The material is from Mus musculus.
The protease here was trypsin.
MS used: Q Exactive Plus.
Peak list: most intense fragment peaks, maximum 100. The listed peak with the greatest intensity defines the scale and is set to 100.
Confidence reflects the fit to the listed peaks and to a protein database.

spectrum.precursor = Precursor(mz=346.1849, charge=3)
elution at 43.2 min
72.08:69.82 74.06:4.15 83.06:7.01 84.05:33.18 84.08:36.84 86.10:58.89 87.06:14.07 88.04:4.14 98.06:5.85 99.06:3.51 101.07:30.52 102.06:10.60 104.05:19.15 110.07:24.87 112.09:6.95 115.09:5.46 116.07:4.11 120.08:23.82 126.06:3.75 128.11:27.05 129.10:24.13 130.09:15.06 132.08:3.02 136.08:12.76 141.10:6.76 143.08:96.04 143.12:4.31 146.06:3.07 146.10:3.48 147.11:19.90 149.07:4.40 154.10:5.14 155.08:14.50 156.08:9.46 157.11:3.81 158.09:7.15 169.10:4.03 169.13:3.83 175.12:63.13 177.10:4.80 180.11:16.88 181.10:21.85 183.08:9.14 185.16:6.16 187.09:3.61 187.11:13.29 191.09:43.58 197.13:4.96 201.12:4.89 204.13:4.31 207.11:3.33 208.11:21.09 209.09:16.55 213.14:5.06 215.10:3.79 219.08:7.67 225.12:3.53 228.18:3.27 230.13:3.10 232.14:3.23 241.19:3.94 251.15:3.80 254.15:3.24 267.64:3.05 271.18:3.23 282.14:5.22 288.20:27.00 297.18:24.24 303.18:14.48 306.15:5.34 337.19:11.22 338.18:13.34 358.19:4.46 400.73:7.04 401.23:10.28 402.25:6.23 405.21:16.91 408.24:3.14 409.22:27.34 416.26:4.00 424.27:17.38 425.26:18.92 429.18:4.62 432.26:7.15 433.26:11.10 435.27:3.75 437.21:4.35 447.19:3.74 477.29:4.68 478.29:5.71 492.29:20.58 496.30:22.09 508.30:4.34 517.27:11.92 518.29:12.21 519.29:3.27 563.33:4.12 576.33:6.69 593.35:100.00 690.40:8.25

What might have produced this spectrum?
1. SMQPPAHLR	confident, 99%

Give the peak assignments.
84.05 immonium Q-NH3 | 86.10 immonium L/I | 101.07 immonium Q | 104.05 immonium M | 110.07 immonium H | 112.09 immonium R-NH3 | 157.11 y1-H2O | 158.09 y1-NH3 | 175.12 y1 | 191.09 a2 | 213.14 y3 2+ | 219.08 b2 | 271.18 y2-NH3 | 288.20 y2 | 297.18 y5 2+ | 337.19 y6-NH3 2+ | 401.23 y7-NH3 2+ | 408.24 y3-NH3 | 425.26 y3 | 478.29 y4-H2O | 496.30 y4 | 576.33 y5-NH3 | 593.35 y5 | 690.40 y6